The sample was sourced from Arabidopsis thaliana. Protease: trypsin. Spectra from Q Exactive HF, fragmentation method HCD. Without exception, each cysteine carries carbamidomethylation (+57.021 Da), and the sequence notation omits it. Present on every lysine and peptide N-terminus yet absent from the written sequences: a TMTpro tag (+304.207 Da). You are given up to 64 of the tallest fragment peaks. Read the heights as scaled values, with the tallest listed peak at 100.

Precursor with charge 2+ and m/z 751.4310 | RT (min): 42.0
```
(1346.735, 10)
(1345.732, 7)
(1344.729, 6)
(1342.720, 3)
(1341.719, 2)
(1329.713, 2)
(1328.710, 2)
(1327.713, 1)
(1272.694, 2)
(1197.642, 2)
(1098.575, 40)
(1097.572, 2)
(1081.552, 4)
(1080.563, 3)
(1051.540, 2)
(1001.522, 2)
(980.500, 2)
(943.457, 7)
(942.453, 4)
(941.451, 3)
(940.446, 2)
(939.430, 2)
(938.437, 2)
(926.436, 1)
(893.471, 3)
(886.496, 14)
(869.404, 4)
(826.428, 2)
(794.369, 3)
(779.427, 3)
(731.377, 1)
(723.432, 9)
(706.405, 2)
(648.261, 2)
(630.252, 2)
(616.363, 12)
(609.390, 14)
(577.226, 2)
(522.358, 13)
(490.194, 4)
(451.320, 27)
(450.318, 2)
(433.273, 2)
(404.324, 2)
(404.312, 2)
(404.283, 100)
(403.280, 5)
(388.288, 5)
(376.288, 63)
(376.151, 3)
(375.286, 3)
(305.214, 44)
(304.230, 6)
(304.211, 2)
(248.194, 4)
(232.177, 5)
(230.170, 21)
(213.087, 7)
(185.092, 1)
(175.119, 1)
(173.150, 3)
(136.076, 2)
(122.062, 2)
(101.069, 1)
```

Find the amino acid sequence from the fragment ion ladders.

With a charge of 2+, the precursor at m/z 751.4310 amounts to 1500.847 Da as a neutral molecule.

y-ion series, C-terminus onward, starting at 19.018 (water plus a proton):
y1 451.320: +432.302 = K(+304.21)
y2 522.358: +71.038 = A
y3 609.390: +87.032 = S
y4 723.432: +114.042 = N
y5 886.496: +163.064 = Y
y6 1001.522: +115.026 = D
y7 1098.575: +97.053 = P
Between the last y ion and the whole peptide (MH+): 403.28 = V with the terminal +304.21

Stepping through the b ions from the N-terminus, beginning from a proton (1.007):
b1 404.283: +403.276 = V with the terminal +304.21
b3 616.363: +212.080 = possibly D + P
b4 779.427: +163.064 = Y
b5 893.471: +114.044 = N
b6 980.500: +87.029 = S
b7 1051.540: +71.040 = A
Remaining mass between the last b ion and MH+ - H2O: 432.30 = K(+304.21)

The spectrum matches VPDYNSAK, whose calculated mass is 1500.843 Da.

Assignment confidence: 99%
Explained peaks:
136.076  imm(Y)
185.092  internal PD-28
213.087  internal PD
305.214  intact tag
376.151  internal PDY
376.288  a1
404.283  b1
451.320  y1
490.194  internal PDYN
522.358  y2
577.226  internal PDYNS
609.390  y3
616.363  b3
648.261  internal PDYNSA
706.405  y4-17
723.432  y4
779.427  b4
886.496  y5
893.471  b5
980.500  b6
1001.522  y6
1051.540  b7
1080.563  y7-18
1081.552  y7-17
1098.575  y7